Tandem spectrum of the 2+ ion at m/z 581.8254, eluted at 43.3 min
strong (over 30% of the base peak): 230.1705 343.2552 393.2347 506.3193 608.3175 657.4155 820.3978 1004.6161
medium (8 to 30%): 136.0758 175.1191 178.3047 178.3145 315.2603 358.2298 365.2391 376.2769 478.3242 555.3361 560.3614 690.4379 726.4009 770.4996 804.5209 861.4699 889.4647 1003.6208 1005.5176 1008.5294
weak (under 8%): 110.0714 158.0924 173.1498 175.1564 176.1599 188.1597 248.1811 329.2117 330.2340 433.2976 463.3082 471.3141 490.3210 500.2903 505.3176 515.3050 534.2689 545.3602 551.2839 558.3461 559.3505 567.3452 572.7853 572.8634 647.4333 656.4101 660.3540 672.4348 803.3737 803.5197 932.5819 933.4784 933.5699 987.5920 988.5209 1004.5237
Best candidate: (+229.16)-LPDGNYVR, probability 0.98
Formula: C49[13C]4H84N13[15N]O15
Theoretical neutral mass: 1161.6345 Da
Matched intensity: 38%
Bonds covered: 5 of 7
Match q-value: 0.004
Neutral mass: 1161.636 Da
Order not fixed by the main ion series: P2-D3, G4-N5
Peak labels: Imm-Y 136.08; y1-NH3 158.09; y1 175.12; cleaved tag 230.17; a1 315.26; b1 343.26; y4-NH3 534.27; b3 555.34; y5 608.32; b5 726.40; y7-NH3 803.37; y7 820.40; a6 861.47; b6 889.46

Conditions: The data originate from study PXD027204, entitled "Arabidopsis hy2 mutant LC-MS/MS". The sample derives from Arabidopsis thaliana. Sample details: strain: Col-4; material: seedlings; genotype: wild type; medium: half-strength Murashige and Skoog, 1% sucrose, agar; fraction: 5. For digestion, trypsin was used. MS/MS on Orbitrap Fusion Lumos, fragmentation by HCD.